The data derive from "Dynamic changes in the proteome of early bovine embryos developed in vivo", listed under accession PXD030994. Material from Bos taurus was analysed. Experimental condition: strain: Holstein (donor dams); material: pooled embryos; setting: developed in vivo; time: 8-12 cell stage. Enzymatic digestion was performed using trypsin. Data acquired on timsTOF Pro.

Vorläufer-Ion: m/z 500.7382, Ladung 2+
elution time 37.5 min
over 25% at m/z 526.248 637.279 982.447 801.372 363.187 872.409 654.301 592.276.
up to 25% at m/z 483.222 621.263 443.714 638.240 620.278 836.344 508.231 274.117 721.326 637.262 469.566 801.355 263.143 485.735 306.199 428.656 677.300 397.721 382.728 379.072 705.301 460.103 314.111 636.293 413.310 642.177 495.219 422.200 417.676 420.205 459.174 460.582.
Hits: {"MKSQYSEK": 0.85}
Formula: C42H69N11O15S
Monoisotopic mass: 999.4695 Da
Explained intensity: 40%
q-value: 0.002
From protein: tRNA (guanosine(18)-2'-O)-methyltransferase TARBP1 (TARBP1, F1N6T6)
Species: Bos taurus
Residues whose order the peaks leave open: M1-S3, S6-K8
Ion assignments:
526.248,y4
637.279,y5-NH3
363.187,y3
654.301,y5
621.263,b5-NH3
620.278,b5-H2O
836.344,b7-H2O
508.231,y4-H2O
636.293,y5-H2O